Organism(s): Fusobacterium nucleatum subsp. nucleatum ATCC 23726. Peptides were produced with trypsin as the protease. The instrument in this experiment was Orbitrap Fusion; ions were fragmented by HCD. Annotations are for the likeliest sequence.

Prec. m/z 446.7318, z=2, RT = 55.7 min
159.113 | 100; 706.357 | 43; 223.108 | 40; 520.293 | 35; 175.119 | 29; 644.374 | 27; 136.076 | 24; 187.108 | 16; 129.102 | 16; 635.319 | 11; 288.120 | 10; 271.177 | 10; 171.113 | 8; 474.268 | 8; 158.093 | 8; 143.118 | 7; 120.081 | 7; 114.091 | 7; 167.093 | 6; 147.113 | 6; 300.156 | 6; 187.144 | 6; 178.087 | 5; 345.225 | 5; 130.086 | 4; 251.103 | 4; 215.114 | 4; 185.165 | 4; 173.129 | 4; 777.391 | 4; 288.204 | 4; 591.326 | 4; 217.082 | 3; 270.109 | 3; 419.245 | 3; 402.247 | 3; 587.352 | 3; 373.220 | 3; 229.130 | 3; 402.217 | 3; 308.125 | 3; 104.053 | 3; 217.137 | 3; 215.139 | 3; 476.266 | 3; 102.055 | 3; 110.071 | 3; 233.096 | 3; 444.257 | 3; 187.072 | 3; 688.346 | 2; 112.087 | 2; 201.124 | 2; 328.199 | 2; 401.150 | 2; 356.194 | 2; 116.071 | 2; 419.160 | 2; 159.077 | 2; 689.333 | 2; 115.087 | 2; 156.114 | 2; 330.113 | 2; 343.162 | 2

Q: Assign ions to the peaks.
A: 175.119 y1 +R, 288.204 y2 +L, 419.245 y3 +M, 520.293 y4 +T, 635.319 y5 +D, 706.357 y6 +A, 187.108 b2 +SV, 158.093 y1-NH3, 271.177 y2-NH3, 402.217 y3-NH3, 688.346 y6-H2O, 689.333 y6-NH3, 159.113 a2, 143.118 internal-VA-CO, 159.077 internal-AD-CO, 171.113 internal-VA, 187.072 internal-AD, 217.082 internal-DT, 233.096 internal-TM, 270.109 internal-ADT-H2O, 288.120 internal-ADT, 419.160 internal-ADTM, 104.053 M immonium, 112.087 R-NH3 immonium

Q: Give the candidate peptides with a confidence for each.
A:
1. SVADTMLR (99%)

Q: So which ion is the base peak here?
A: You are looking at a2 at m/z 159.113, which corresponds to the first 2 residues (SV), charge 1+, minus CO.

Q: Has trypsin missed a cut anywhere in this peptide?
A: No, none.

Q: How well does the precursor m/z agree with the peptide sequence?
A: Theory gives m/z 446.7315; the error is then +0.7 ppm.